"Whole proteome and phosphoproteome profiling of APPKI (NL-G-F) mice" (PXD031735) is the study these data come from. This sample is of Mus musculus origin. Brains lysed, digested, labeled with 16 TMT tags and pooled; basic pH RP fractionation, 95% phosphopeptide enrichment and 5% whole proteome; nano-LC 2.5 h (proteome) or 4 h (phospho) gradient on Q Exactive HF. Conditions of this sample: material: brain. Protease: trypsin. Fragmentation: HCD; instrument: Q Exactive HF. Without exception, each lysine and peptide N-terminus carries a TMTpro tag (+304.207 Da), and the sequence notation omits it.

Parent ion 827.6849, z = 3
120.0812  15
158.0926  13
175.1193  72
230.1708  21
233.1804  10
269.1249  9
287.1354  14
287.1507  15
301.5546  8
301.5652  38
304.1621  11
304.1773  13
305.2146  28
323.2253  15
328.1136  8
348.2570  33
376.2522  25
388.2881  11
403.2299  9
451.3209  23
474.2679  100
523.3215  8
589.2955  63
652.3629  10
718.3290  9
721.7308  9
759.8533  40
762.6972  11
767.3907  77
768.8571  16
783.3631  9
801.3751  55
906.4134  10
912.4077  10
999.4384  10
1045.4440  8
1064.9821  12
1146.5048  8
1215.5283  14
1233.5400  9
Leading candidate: AFEDFRS[Phospho]FS[Phospho]EPDDAVER
P(correct): 0.99
PTMs: phosphorylation on S7 and phosphorylation on S9
Monoisotopic mass: 2480.0259 Da
Mass error: +2.8 ppm
Explained intensity: 67%
Protein match: LIM domain only 7 (Lmo7, A0AAQ4VMW3)
Protein's organism: Mus musculus
Neutral mass: 2480.033 Da
Peak annotations:
120.0812  15 [immonium F]
158.0926  13 [y1-NH3]
175.1193  72 [y1]
230.1708  21 [n/a]
233.1804  10 [n/a]
269.1249  9 [n/a]
287.1354  14 [y2-NH3]
287.1507  15 [n/a]
301.5546  8 [n/a]
301.5652  38 [n/a]
304.1621  11 [y2]
304.1773  13 [internal-FR]
305.2146  28 [whole tag]
323.2253  15 [n/a]
328.1136  8 [internal-PDD]
348.2570  33 [a1]
376.2522  25 [b1]
388.2881  11 [n/a]
403.2299  9 [y3]
451.3209  23 [n/a]
474.2679  100 [y4]
523.3215  8 [b2]
589.2955  63 [y5]
652.3629  10 [b3]
718.3290  9 [n/a]
721.7308  9 [n/a]
759.8533  40 [n/a]
762.6972  11 [n/a]
767.3907  77 [b4]
768.8571  16 [n/a]
783.3631  9 [y7-H2O]
801.3751  55 [y7]
906.4134  10 [n/a]
912.4077  10 [y8-H2O]
999.4384  10 [y9-H3PO4]
1045.4440  8 [n/a]
1064.9821  12 [n/a]
1146.5048  8 [y10-H3PO4]
1215.5283  14 [n/a]
1233.5400  9 [n/a]